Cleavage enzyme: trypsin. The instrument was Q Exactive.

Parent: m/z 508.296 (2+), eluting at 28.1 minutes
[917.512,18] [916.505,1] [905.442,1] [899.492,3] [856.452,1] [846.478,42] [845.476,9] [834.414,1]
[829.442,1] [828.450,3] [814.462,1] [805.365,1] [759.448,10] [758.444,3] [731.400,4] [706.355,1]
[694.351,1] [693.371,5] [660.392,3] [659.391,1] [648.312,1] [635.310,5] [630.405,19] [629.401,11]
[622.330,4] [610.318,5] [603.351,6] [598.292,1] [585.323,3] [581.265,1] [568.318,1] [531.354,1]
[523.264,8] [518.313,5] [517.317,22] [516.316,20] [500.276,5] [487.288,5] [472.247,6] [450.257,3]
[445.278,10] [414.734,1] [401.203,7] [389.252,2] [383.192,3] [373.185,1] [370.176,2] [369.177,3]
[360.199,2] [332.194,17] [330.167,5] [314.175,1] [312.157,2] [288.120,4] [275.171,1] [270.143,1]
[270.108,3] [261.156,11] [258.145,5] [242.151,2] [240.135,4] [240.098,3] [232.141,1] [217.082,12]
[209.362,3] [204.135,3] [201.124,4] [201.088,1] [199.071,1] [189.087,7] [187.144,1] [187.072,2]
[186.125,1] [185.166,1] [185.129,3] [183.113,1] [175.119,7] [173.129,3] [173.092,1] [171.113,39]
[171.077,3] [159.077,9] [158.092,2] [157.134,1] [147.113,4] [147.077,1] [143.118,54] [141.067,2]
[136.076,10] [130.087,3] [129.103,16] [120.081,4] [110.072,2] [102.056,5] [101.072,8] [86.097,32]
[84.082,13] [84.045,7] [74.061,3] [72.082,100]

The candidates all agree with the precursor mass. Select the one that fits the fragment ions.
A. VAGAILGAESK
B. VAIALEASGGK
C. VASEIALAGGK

C - VASEIALAGGK. Matching b and y ions: 4 for A, 6 for B and 13 for C.

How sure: 99%
Annotated peaks: [(72.08, "imm(V)"), (84.05, "imm(E-18)"), (84.08, "imm(K-17)"), (86.10, "imm(L/I)"), (102.06, "imm(E)"), (129.10, "y1-18"), (130.09, "y1-17"), (141.07, "AS-18 internal"), (143.12, "a2"), (147.11, "y1"), (157.13, "IA-28 internal"), (159.08, "AS internal"), (171.11, "b2"), (185.13, "IA internal"), (186.13, "y2-18"), (189.09, "SE-28 internal"), (199.07, "SE-18 internal"), (204.14, "y2"), (217.08, "SE internal"), (240.14, "b3-18"), (242.15, "LAG internal"), (258.15, "b3"), (261.16, "y3"), (270.11, "ASE-18 internal"), (288.12, "ASE internal"), (312.16, "SEI-18 internal"), (314.18, "EIA internal"), (330.17, "SEI internal"), (332.19, "y4"), (369.18, "b4-18"), (401.20, "ASEI internal"), (445.28, "y5"), (500.28, "b5"), (516.32, "y6"), (629.40, "y7"), (758.44, "y8"), (828.45, "y9-17"), (845.48, "y9"), (899.49, "y10-17"), (916.51, "y10")]